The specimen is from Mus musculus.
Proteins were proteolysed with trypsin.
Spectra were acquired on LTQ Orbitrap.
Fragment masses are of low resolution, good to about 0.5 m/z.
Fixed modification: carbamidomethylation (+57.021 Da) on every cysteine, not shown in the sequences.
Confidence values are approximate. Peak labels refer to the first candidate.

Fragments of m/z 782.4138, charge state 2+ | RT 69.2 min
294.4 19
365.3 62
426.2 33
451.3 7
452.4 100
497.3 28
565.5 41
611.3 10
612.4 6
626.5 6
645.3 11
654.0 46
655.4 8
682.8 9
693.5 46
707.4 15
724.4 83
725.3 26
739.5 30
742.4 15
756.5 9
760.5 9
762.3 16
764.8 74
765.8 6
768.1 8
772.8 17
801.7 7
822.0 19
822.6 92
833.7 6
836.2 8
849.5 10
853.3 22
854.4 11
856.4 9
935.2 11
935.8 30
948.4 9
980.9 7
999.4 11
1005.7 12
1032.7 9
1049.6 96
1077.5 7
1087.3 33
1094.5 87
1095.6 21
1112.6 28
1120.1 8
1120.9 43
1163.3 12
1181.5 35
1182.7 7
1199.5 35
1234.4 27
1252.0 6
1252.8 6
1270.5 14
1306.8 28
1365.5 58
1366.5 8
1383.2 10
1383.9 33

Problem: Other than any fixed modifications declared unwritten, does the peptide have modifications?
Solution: Yes. Mods: a heavy SILAC label on R13.

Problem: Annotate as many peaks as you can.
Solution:
ion	m/z
y2	294.4
y3	365.3
y4	452.4
y5	565.5
y6	693.5
y7	822.6
y8	935.8
y9	1049.6
y10	1120.9
y11	1306.8
y11++	654.0
b6	742.4
b8	999.4
b9	1112.6
b10	1199.5
b11	1270.5
b12	1383.9
y9-NH3	1032.7
b3-H2O	426.2
b4-H2O	497.3
b5-H2O	611.3
b6-H2O	724.4
b7-H2O	853.3
b6-H2O M+1	725.3
b7-H2O M+1	854.4

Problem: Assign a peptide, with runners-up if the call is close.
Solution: {"EQWANLEQLSAIR[Label:13C(6)]": "99%"}

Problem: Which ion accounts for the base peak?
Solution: Peak m/z 452.4 -> y4: the last 4 residues (SAIR), charge 1+.

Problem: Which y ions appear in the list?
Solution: y2, y3, y4, y5, y6, y7, y8, y9, y10 and y11.

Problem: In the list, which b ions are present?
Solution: b6, b8, b9, b10, b11 and b12.